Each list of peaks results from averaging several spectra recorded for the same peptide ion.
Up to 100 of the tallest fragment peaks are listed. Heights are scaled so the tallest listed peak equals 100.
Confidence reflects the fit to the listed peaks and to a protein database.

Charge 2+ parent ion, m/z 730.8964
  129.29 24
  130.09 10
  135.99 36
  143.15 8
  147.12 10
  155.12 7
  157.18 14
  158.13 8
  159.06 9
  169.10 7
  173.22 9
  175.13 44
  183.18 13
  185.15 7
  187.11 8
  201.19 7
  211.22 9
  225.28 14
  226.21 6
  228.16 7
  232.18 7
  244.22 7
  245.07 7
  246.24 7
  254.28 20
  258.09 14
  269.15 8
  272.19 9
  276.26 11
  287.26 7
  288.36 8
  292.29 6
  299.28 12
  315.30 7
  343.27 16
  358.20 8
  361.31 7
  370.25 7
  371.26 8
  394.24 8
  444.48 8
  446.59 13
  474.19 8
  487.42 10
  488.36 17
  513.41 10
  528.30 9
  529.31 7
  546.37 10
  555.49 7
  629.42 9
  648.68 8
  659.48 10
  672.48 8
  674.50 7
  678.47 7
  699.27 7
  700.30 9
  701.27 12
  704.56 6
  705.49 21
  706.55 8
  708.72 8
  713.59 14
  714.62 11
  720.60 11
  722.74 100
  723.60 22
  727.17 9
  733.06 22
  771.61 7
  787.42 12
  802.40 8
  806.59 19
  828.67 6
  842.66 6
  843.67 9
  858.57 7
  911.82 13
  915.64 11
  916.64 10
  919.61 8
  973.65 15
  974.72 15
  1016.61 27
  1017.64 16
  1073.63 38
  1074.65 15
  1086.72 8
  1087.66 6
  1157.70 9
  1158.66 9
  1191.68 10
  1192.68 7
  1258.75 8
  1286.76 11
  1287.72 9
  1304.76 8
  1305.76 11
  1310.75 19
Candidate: RIFELQGELAER
Probability: 0.99
PTMs: none
Share of listed intensity explained: 23%
Cleavages seen: 9 of 11
Labelled peaks: 175.13 (y1); 129.29 (a1); 488.36 (y4); 973.65 (b8); 157.18 (y1-H2O); 787.42 (b6); 1286.76 (b11); 915.64 (y8); 546.37 (b4); 659.48 (b5); 1191.68 (y10); 1157.70 (b10); 1287.72 (b11 isotope); 528.30 (b4-H2O); 802.40 (y7); 1304.76 (y11); 1258.75 (a11); 358.20 (y3-NH3); 1086.72 (b9); 1192.68 (y10 isotope); 674.50 (y6); 287.26 (y2-NH3); 1087.66 (b9 isotope)

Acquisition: Sample from Zea mays. Ion dissociation was performed by HCD. MS2 resolution: low (0.5 m/z tolerance).